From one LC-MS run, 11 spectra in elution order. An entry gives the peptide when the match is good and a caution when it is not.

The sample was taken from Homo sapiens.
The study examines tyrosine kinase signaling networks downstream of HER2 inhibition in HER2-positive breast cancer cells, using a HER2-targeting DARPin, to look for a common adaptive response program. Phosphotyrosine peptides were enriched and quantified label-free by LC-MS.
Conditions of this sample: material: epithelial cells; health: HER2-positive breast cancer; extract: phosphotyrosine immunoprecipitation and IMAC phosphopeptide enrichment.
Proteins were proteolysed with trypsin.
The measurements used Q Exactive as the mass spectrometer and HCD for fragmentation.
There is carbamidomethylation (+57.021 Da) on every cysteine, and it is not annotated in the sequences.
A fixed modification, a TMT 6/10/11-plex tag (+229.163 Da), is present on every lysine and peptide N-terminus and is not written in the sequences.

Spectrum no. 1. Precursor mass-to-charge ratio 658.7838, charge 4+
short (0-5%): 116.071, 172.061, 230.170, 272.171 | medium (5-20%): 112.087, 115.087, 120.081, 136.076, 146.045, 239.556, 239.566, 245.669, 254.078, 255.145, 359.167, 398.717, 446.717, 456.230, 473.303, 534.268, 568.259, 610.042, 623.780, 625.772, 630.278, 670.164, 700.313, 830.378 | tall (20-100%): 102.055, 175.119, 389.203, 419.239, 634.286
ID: unassigned
Observed mass: 2631.106 Da

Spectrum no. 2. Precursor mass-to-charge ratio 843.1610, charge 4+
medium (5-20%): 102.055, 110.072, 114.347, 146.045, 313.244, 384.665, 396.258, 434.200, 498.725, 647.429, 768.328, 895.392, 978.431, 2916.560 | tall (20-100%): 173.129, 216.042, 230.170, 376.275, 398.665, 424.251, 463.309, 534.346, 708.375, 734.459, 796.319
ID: GHY(+79.97)EVTGSDDETGKLQGS(+79.97)GVSLASK
Assignment confidence: doubtful, 35%
Next best: GHY(+79.97)EVTGS(+79.97)DDETGKLQGSGVSLASK (doubtful, 30%); GHY(+79.97)EVTGSDDET(+79.97)GKLQGSGVSLASK (doubtful, 20%); GHY(+79.97)EVT(+79.97)GSDDETGKLQGSGVSLASK (doubtful, 5%)
Same sequence; the site is what is uncertain.
Taxon: Homo sapiens | Observed mass: 3368.615 Da
Assignments (best match):
376.28	y(1)
463.31	y(2)
534.35	y(3)
647.43	y(4)
734.46	y(5)
424.25	b(2)
796.32	b(4)
398.67	b(4)++
895.39	b(5)
498.73	b(6)++
978.43	b(6)-H2O
396.26	a(2)
768.33	a(4)
102.06	immonium E
110.07	immonium H
216.04	immonium Y(ph)
230.17	intact tag

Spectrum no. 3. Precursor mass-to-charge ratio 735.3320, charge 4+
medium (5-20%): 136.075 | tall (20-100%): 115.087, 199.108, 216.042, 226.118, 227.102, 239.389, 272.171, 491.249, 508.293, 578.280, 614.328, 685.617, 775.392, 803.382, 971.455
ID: unidentified
Observed mass: 2937.299 Da

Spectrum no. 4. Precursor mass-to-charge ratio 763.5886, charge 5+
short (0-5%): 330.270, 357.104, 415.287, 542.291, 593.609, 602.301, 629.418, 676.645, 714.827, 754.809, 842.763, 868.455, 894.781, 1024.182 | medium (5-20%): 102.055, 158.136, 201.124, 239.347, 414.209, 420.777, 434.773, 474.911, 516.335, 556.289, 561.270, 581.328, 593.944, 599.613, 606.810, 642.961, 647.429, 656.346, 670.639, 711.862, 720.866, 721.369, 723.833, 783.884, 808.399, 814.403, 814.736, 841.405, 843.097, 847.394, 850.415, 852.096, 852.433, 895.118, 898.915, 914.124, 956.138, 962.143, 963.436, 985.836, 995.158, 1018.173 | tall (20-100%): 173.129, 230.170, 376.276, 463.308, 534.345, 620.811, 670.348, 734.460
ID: SKGHY(+79.97)EVTGS(+79.97)DDETGKLQGSGVSLASK
Assignment confidence: tentative, 50%
Next best: SKGHY(+79.97)EVT(+79.97)GSDDETGKLQGSGVSLASK (tentative, 45%)
Same sequence; the site is what is uncertain.
Taxon: Homo sapiens | Observed mass: 3812.907 Da
Assignments (best match):
376.28	y(1)
463.31	y(2)
534.35	y(3)
647.43	y(4)
734.46	y(5)
434.77	b(4)++
556.29	b(5)++
620.81	b(6)++
414.21	b(6)+++
670.35	b(7)++
720.87	b(8)++
516.34	y(3)-H2O
629.42	y(4)-H2O
711.86	b(8)-H2O++
783.88	b(10)-H3PO4++
841.41	b(11)-H3PO4++
898.92	b(12)-H3PO4++
963.44	b(13)-H3PO4++
173.13	int. VT-CO
201.12	int. VT
415.29	int. KG
102.06	immonium E
230.17	intact tag
721.37	b(8)++ 13C

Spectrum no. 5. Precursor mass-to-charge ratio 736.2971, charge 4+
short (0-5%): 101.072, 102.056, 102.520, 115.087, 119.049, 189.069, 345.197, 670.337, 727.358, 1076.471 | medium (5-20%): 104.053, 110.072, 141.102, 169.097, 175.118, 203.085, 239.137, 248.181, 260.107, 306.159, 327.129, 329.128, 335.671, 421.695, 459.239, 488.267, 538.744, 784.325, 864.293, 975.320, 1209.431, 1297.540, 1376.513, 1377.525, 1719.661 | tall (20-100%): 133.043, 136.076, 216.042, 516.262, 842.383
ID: DGGGPGGDYAAMGACPASEQGY(+79.97)EEMR
Assignment confidence: fairly confident, 90%
Next best: -
Intensity explained: 83% | Backbone bonds with an ion: 10 of 25 | Taxon: Homo sapiens | Observed mass: 2941.159 Da | Order not fixed by the main ion series: P5-G6, Y9-C15, P16-Q20, G21-E24
Assignments:
175.12	y(1)
306.16	y(2)
864.29	y(6)
1376.51	y(11)
345.20	b(1)
459.24	b(3)
516.26	b(4)
670.34	b(6)
727.36	b(7)
842.38	b(8)
975.32	y(7)-NH3
488.27	a(4)
141.10	int. PA-CO
169.10	int. PA
189.07	int. MG
203.09	int. AM
260.11	int. AMG
327.13	int. PGGD
329.13	int. ACP
101.07	immonium Q
102.06	immonium E
104.05	immonium M
133.04	immonium C(cam)
136.08	immonium Y
216.04	immonium Y(ph)
1377.53	y(11) 13C

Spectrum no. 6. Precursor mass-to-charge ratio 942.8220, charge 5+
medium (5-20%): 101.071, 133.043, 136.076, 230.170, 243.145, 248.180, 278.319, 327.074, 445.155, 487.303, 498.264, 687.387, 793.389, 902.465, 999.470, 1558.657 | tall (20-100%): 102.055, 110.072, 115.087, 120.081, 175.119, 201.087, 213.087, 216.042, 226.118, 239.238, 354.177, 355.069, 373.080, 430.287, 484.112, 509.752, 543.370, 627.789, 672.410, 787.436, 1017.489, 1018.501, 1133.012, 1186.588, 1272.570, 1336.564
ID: SLLEDDDM(+15.99)GDLVDAEEY(+79.97)LVPQQGFFCPDPAPGAGGMVHHR
Assignment confidence: fairly confident, 90%
Next best: -
Intensity explained: 82% | Backbone bonds with an ion: 11 of 39 | Taxon: Homo sapiens | Observed mass: 4709.074 Da | Order not fixed by the main ion series: S1-L2, M8-D10, L11-D28, P29-A30, P31-A33, G34-H39
Assignments:
175.12	y(1)
793.39	y(7)
1018.50	y(10)
509.75	y(10)++
1186.59	y(12)
430.29	b(2)
543.37	b(3)
672.41	b(4)
787.44	b(5)
902.47	b(6)
1017.49	b(7)
1336.56	b(10)
999.47	b(7)-H2O
1272.57	b(10)-CH4SO
201.09	int. AE
213.09	int. PD
226.12	int. PQ
354.18	int. PQQ
355.07	int. EY(+79.97)-H2O
373.08	int. EY(+79.97)
445.16	int. DAEE
101.07	immonium Q
102.06	immonium E
110.07	immonium H
120.08	immonium F
133.04	immonium C(cam)
136.08	immonium Y
216.04	immonium Y(ph)
230.17	intact tag

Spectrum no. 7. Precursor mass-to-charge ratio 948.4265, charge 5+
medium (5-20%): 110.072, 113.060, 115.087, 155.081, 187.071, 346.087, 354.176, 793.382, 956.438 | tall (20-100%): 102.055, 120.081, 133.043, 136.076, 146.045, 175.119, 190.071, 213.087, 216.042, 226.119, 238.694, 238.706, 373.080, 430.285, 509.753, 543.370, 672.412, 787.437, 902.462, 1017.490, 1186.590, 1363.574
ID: unidentified
Observed mass: 4737.096 Da

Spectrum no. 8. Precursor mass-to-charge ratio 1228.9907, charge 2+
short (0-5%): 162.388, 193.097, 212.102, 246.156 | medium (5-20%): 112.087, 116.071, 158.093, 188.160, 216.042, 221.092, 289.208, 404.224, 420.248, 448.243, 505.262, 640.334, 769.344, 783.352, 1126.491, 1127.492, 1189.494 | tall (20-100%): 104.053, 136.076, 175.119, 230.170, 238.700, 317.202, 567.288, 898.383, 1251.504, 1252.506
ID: SMGYDDLDY(+79.97)GMMSDYGTAR
Assignment confidence: confident, 98%
Next best: -
Intensity explained: 83% | Backbone bonds with an ion: 11 of 18 | Taxon: Homo sapiens | Observed mass: 2455.967 Da | Order not fixed by the main ion series: Y4-D5, L7-D8, Y9-M12, S13-D14, G16-T17
Assignments:
175.12	y(1)
246.16	y(2)
404.22	y(4)
567.29	y(5)
769.34	y(7)
317.20	b(1)
448.24	b(2)
505.26	b(3)
783.35	b(5)
898.38	b(6)
1126.49	b(8)
158.09	y(1)-NH3
289.21	a(1)
420.25	a(2)
193.10	int. GY-CO
221.09	int. GY
104.05	immonium M
112.09	immonium R-NH3
136.08	immonium Y
216.04	immonium Y(ph)
230.17	intact tag
1127.49	b(8) 13C

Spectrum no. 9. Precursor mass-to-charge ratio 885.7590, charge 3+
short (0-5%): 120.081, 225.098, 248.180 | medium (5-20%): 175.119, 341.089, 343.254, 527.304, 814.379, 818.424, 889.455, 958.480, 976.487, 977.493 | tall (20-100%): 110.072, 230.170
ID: no confident match
Observed mass: 2654.255 Da

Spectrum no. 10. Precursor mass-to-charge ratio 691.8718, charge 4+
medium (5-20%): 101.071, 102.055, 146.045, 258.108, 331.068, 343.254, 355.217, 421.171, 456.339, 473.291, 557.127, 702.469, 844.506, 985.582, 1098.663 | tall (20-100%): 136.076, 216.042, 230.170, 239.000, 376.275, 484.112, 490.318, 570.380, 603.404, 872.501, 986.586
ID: LINSSQLLY(+79.97)QEYSDVVLNK
Assignment confidence: tentative, 45%
Next best: LINSSQLLYQEY(+79.97)SDVVLNK (tentative, 40%); LINSSQLLYQEYS(+79.97)DVVLNK (doubtful, 10%)
Same sequence; the site is what is uncertain.
Taxon: Homo sapiens | Observed mass: 2763.458 Da
Assignments (best match):
376.28	y(1)
490.32	y(2)
603.40	y(3)
702.47	y(4)
343.25	b(1)
456.34	b(2)
570.38	b(3)
872.50	b(6)
985.58	b(7)
1098.66	b(8)
473.29	y(2)-NH3
844.51	a(6)
258.11	int. QE
421.17	int. QEY
101.07	immonium Q
102.06	immonium E
136.08	immonium Y
216.04	immonium Y(ph)
230.17	intact tag

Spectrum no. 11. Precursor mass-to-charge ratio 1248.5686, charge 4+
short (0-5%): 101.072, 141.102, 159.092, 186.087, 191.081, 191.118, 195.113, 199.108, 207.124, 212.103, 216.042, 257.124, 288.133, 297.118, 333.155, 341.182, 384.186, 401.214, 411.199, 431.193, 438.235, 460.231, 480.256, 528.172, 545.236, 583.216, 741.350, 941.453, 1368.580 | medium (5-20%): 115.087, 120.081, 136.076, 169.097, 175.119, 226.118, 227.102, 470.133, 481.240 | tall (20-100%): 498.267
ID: unidentified
Observed mass: 4990.245 Da